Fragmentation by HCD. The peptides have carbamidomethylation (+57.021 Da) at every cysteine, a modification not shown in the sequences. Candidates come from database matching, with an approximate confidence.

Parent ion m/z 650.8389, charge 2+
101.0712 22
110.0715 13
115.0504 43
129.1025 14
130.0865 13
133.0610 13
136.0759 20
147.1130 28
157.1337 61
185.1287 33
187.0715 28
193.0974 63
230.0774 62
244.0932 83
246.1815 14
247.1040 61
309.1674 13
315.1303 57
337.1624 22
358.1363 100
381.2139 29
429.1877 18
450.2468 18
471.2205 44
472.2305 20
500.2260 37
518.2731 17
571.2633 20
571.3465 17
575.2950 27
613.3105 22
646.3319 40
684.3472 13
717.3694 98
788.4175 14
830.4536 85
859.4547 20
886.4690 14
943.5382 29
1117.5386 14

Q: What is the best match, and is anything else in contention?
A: [Carbamyl]-ADQLIAAGHYAK (prob. 99%)

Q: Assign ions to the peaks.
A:
147.1130,y1
381.2139,y3
518.2731,y4
575.2950,y5
646.3319,y6
717.3694,y7
830.4536,y8
943.5382,y9
115.0504,b1
230.0774,b2
358.1363,b3
471.2205,b4
129.1025,y1-H2O
130.0865,y1-NH3
157.1337,internal IA-CO
185.1287,internal IA
244.0932,internal DQ
337.1624,internal AAGH
429.1877,internal AGHY
101.0712,Imm-Q
110.0715,Imm-H
136.0759,Imm-Y